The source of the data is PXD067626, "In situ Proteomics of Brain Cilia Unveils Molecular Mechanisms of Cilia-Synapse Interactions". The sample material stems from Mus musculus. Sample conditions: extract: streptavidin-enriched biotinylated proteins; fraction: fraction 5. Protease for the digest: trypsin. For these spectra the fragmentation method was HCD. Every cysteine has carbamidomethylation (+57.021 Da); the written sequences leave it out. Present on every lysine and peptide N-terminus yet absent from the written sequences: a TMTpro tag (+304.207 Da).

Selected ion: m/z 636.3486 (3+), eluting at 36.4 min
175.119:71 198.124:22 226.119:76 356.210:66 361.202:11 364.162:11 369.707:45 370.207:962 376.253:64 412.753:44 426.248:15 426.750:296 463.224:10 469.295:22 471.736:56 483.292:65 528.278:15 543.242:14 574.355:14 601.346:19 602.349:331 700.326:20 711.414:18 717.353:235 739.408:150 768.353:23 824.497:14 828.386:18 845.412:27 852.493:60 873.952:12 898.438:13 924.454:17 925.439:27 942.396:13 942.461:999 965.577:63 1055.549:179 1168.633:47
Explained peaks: 175.119 (y1 +R), 717.353 (y6), 845.412 (y7 +Q), 942.461 (y8 +P), 471.736 (y8 2+), 1055.549 (y9 +I), 528.278 (y9 2+), 1168.633 (y10 +I), 376.253 (b1 +A), 602.349 (b3 +PE), 739.408 (b4 +H), 370.207 (b4 2+), 852.493 (b5 +I), 426.750 (b5 2+), 965.577 (b6 +I), 483.292 (b6 2+), 700.326 (y6-NH3), 828.386 (y7-NH3), 924.454 (y8-H2O), 925.439 (y8-NH3), 463.224 (y8-NH3 2+), 361.202 (b4-H2O 2+), 574.355 (a3), 711.414 (a4), 824.497 (a5), 198.124 (internal-PQ-CO), 226.119 (internal-PQ), 364.162 (internal-PEH), 543.242 (internal-PTQTD)
Top candidate: APEHIIPQPTQTDR - 0.99
PTMs: only the fixed ones
Molecular formula: C77[13C]7H136N22[15N]2O26
Calculated monoisotopic mass: 1906.0233 Da
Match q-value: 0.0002
Protein match: Microtubule-associated protein 1A (Map1a, Q9QYR6)
Residues: 1486-1499
Organism: Mus musculus
Measured neutral mass: 1906.024 Da
Order taken from the database: P2-E3, P9-D13